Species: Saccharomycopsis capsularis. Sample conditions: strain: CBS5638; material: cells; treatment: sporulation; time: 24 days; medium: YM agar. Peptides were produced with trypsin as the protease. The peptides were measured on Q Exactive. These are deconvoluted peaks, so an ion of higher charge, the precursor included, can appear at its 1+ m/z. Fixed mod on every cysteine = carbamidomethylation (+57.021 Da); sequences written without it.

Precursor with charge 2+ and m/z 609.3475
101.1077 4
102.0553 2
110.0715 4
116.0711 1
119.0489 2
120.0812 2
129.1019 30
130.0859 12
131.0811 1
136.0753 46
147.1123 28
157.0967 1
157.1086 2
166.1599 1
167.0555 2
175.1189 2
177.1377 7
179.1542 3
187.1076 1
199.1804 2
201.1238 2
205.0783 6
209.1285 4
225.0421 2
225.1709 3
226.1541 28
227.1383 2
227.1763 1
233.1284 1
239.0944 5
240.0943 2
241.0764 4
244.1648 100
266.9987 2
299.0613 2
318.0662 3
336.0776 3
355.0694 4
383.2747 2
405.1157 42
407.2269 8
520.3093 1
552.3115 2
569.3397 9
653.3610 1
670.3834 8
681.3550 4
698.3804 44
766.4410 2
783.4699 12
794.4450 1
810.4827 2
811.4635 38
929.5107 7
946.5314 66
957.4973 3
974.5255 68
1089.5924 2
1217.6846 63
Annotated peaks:
y2: 244.16
b8: 974.53
a8: 946.53
precursor: 1217.68
imm(Y): 136.08
b6: 698.38
b7: 811.46
y1-H2O: 129.10
y2-H2O: 226.15
y1: 147.11
a7: 783.47
y1-NH3: 130.09
b5: 569.34
a6: 670.38
y3: 407.23
b6-NH3: 681.36
imm(K): 101.11
b8-NH3: 957.50
y2-NH3: 227.14
int LL-CO: 199.18
b3: 383.27
imm(E): 102.06
b5-NH3: 552.31
int LL: 227.18
y4: 520.31
Proposed peptides: {"RLLGEELYPK": "99%"}
Mods: none | Molecular formula: C56H92N14O16 | Calculated mass: 1216.6816 Da | Mass error: -0.9 ppm | Explained intensity: 81% | Backbone bonds with an ion: 6 of 9 | Neutral mass: 1216.680 Da | Order not fixed by the main ion series: R1-L3, G4-E5